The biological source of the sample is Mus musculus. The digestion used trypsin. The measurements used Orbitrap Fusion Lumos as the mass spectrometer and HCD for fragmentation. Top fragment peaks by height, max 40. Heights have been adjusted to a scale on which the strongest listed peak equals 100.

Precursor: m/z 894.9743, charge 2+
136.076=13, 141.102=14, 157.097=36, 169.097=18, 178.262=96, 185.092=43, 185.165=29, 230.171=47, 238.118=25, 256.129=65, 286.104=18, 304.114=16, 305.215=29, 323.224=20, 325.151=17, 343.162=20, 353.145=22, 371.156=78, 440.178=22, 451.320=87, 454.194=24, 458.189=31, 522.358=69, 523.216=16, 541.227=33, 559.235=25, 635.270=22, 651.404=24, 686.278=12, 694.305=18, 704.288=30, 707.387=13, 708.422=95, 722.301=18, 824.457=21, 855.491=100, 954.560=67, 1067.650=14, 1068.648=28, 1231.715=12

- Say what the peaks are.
  - 451.320: y(1)+
- 522.358: y(2)+
- 651.404: y(3)+
- 708.422: y(4)+
- 855.491: y(5)+
- 954.560: y(6)+
- 1067.650: y(7)+
- 185.092: b(2)+
- 256.129: b(3)+
- 343.162: b(4)+
- 458.189: b(5)+
- 559.235: b(6)+
- 722.301: b(7)+
- 238.118: b(3)-H2O+
- 325.151: b(4)-H2O+
- 440.178: b(5)-H2O+
- 541.227: b(6)-H2O+
- 704.288: b(7)-H2O+
- 157.097: a(2)+
- 694.305: a(7)+
- 141.102: internal PA-CO
- 169.097: internal PA
- 286.104: internal SDT-H2O
- 304.114: internal SDT
- 371.156: internal PASD
- 635.270: internal PASDTY
- 136.076: immonium Y
- 305.215: whole tag

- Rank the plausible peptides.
  SPASDTYIVFGEAK(+304.21)
How sure: secure, 99%
Competing matches: none found

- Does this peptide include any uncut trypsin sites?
  The peptide contains none.

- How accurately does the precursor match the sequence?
  The error is +4.1 ppm relative to the theoretical m/z of 894.9706.

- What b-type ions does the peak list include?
  b2, b3, b4, b5, b6 and b7.